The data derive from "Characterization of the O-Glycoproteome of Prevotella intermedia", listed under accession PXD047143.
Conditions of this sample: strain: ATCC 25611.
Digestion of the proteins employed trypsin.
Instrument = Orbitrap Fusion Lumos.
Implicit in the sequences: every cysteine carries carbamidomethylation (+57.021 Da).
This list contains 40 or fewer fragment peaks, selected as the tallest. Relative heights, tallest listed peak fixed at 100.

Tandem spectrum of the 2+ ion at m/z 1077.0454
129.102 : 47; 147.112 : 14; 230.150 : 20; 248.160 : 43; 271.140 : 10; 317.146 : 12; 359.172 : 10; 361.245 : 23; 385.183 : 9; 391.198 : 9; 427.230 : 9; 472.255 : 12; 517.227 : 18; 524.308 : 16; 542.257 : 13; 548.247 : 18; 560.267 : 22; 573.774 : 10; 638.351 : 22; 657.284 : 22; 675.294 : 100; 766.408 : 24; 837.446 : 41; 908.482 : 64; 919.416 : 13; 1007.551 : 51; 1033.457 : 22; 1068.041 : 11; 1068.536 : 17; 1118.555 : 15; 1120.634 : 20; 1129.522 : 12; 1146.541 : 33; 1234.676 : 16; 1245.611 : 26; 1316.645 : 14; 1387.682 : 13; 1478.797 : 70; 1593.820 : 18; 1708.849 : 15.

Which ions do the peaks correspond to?
y1-H2O (129.102), y1 (147.112), y2-H2O (230.150), y2 (248.160), AAQ internal (271.140), b4 (317.146), PFN internal (359.172), y3 (361.245), AAQN internal (385.183), NYI internal (391.198), b5-H2O (427.230), PFNI internal (472.255), b10++ (517.227), y4 (524.308), b6-H2O (542.257), b6 (560.267), b11++ (573.774), y5 (638.351), b7-H2O (657.284), b7 (675.294), y6 (766.408), y7 (837.446), y8 (908.482), b9 (919.416), y9 (1007.551), b10 (1033.457), precursor-H2O++ (1068.041), precursor-NH3++ (1068.536), y10 (1120.634), b11-NH3 (1129.522), b11 (1146.541), y11 (1234.676), b12 (1245.611), b13 (1316.645), b14 (1387.682), y13 (1478.797), y14 (1593.820), y15 (1708.849)

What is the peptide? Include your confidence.
GTGTKDDPFNIVAAQNYITK
Confidence: confident
Competing matches: none

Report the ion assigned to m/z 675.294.
m/z 675.294 = b7; the first 7 residues (GTGTKDD), charge 1+.

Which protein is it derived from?
DNA-binding protein (CUC04_01980, A0A2G9IEU9), residues 48 to 67 (shared; other genes: 12).